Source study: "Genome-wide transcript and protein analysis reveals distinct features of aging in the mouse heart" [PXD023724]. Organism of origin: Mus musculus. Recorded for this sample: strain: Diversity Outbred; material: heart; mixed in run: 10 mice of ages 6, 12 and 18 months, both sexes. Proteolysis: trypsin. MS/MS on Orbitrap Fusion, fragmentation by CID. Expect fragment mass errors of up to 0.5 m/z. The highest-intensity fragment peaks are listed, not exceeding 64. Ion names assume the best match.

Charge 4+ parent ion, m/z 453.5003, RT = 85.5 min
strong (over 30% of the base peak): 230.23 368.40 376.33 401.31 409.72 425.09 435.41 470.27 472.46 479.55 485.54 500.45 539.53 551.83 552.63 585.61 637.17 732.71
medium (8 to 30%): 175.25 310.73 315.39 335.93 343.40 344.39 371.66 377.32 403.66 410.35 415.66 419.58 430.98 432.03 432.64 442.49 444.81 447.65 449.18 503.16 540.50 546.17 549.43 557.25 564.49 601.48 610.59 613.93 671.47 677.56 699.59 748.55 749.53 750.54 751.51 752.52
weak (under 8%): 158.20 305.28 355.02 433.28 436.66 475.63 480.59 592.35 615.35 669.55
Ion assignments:
- 315.39: a1
- 343.40: b1
- 376.33: y1
- 377.32: y1 13C
- 409.72: y8(3+)
- 432.03: y5(2+)
- 475.63: b6(2+)
- 500.45: y6(2+)
- 539.53: y2
- 540.50: y2 13C
- 551.83: b7(2+)
- 557.25: y7(2+)
- 585.61: b3
- 601.48: b8(2+)
- 610.59: y3
- 613.93: y8(2+)
- 637.17: b9(2+)
- 669.55: y9-18(2+)
- 699.59: b4
Suggested sequence: [TMT6plex]-IIENLHDVAYK[TMT6plex] plus a calcium ion in place of two protons (+37.947 Da), site not determined 0.90
Taxon: Mus musculus; Precursor neutral mass: 1809.972 Da